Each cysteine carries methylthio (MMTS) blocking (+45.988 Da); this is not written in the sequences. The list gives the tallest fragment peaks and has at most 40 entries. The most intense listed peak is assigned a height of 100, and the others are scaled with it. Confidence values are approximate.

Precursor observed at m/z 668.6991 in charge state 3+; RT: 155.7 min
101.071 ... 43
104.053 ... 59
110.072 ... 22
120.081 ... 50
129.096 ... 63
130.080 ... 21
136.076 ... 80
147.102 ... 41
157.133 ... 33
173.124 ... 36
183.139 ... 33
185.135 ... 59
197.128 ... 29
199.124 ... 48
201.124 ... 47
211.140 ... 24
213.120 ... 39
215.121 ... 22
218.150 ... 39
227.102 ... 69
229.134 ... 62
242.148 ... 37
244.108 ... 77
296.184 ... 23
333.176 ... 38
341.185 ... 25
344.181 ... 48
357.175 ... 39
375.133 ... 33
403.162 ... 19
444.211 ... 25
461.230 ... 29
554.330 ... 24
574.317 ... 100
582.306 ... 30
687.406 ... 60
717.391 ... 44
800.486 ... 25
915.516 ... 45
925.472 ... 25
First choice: ALIQQYIMQDLILQDAK (probable); else ALLQQYIMQDLILQDAK (unlikely)
I/L variants: identical fragment masses.
Elemental formula: C90H150N22O27S
Precursor mass error: -0.3 ppm
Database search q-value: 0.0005
Protein's organism: Campylobacter jejuni
Neutral mass: 2003.075 Da
Order taken from the database: A1-Q5, I7-Q9, A16-K17
Fragment annotation (first sequence): 101.071 = imm Q, 104.053 = imm M, 136.076 = imm Y, 157.133 = a2, 201.124 = y2-NH3, 218.150 = y2, 333.176 = y3, 357.175 = internal QDL, 375.133 = internal MQD, 444.211 = y4-NH3, 461.230 = y4, 554.330 = b5, 574.317 = y5, 687.406 = y6, 717.391 = b6, 800.486 = y7, 915.516 = y8

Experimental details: Sample source (organism): Campylobacter jejuni subsp. jejuni 81116. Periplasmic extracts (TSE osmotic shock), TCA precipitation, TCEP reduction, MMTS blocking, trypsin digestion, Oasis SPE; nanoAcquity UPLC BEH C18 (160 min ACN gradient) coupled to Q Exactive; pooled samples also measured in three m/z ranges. Conditions of this sample: strain: 81116; genome: CP000814; material: cells; extract: periplasmic proteins (osmotic shock, TCA precipitation); medium: BHI with 5% fetal bovine serum; time: 16-18 h; setting: microaerobic, 37 °C. Protein cleavage by trypsin. For these measurements the instrument was Q Exactive.